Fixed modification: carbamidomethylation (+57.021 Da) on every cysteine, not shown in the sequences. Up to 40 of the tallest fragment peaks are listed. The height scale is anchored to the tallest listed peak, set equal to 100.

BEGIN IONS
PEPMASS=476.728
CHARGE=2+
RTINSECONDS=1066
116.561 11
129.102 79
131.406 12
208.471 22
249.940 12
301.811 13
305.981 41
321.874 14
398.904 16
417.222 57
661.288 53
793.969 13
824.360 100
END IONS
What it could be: {"KYEDNQR": 0.99}
Mods: none | Chemical formula: C39H61N13O15 | Intensity explained: 48% | Neutral mass: 951.441 Da | Order taken from the database: E3-D4, N5-R7
Fragment matches: 824.360 is y6, 417.222 is y3, 661.288 is y5

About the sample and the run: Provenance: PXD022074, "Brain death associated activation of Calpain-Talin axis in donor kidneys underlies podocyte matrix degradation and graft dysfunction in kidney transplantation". The sample under study is from Homo sapiens. Sample conditions: run type: fraction series; material: kidney cortex biopsy, pooled; fraction: gel slice 03. The digesting enzyme was trypsin. Spectrometer: Q Exactive HF.